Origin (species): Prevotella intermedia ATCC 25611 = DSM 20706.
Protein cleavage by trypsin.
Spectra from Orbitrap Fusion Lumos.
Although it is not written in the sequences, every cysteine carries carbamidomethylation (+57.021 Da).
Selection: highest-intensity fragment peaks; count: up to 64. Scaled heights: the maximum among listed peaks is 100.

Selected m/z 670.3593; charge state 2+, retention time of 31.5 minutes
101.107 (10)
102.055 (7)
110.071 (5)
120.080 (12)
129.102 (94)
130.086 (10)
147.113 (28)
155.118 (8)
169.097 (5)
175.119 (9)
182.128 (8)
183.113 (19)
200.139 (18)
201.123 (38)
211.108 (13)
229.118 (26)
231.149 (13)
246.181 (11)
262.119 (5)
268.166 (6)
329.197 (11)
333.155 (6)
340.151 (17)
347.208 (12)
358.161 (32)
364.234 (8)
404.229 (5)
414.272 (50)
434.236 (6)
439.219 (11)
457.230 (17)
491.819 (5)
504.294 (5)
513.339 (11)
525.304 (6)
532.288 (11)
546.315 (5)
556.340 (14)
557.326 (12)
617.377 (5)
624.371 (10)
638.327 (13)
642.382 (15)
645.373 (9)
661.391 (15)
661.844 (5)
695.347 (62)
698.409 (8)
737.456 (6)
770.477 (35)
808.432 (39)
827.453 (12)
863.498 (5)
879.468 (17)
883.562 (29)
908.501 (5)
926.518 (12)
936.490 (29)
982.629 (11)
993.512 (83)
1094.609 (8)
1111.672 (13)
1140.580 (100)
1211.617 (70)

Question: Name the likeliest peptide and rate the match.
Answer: KAFGGALGGFTTGR
Estimated confidence: 0.99

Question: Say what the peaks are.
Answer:
mz,ion
1140.580,y12
993.512,y11
1211.617,y13
695.347,y7
808.432,y8
936.490,y10
183.113,b2-NH3
200.139,b2
879.468,y9
638.327,y6
120.080,immonium F
347.208,b3
329.197,b3-H2O
532.288,b6
101.107,a1
645.373,b7
175.119,y1
182.128,b2-H2O
434.236,y4
333.155,int AFGG
617.377,a7
404.229,b4
262.119,int FGG
504.294,a6
661.844,precursor-NH3²⁺

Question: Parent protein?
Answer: 2-amino-3-ketobutyrate coenzyme A ligase (kbl, A0A2G9II59), residues 241 to 254.

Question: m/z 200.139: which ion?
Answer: Ion: b2. m/z: 200.139. Corresponds to the first 2 residues (KA), charge 1+.

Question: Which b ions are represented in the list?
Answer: b2, b3, b4, b6 and b7.